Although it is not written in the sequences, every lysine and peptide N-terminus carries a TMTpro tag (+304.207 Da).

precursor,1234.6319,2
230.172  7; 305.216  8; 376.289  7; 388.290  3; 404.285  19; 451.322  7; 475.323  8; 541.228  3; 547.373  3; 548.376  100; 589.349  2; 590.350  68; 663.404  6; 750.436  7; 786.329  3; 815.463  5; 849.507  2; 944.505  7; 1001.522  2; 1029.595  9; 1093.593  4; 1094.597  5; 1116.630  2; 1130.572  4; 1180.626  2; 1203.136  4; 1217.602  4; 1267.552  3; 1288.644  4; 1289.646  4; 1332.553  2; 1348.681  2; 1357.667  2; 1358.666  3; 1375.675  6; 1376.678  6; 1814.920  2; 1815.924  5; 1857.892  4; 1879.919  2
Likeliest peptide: VADPQEGESASPM(ox)VSDPK - 99%
Chemical formula: C92[13C]14H172N22[15N]4O38S
Monoisotopic mass: 2467.2398 Da
Precursor error: +3.8 ppm
Intensity explained: 88%
Bond coverage: 15 of 17
Source protein: Tetratricopeptide repeat protein 1 (Ttc1, Q91Z38)
Protein positions: 20-37
Organism: Mus musculus
Observed mass: 2467.249 Da
Order not shown by the fragments: P4-Q5, P12-M13
Fragment ions: 305.216 = tag ion | 376.289 = a1+ | 404.285 = b1+ | 451.322 = y1+ | 475.323 = b2+ | 541.228 = internal PQEGE | 548.376 = y2+ | 590.350 = b3+ | 663.404 = y3+ | 750.436 = y4+ | 815.463 = b5+ | 849.507 = y5+ | 944.505 = b6+ | 1001.522 = b7+ | 1029.595 = y7-CH4SO+ | 1093.593 = y7+ | 1094.597 = y7+ isotope | 1116.630 = y8-CH4SO+ | 1130.572 = b8+ | 1180.626 = y8+ | 1217.602 = b9+ | 1288.644 = b10+ | 1289.646 = b10+ isotope | 1357.667 = b11-H2O+ | 1358.666 = b11-H2O+ isotope | 1375.675 = b11+ | 1376.678 = b11+ isotope | 1814.920 = y15-CH4SO+

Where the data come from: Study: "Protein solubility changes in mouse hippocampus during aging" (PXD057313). Sampled organism(s): Mus musculus. The study examines how protein solubility changes in the mouse hippocampus during aging, profiling soluble and insoluble protein fractions. Samples from different ages and fractions were labelled with 18-plex TMT, pooled, and fractionated by basic pH reverse phase chromatography, so each run holds all conditions. Digested with trypsin. MS2 spectra: HCD, acquired on Orbitrap Exploris 480.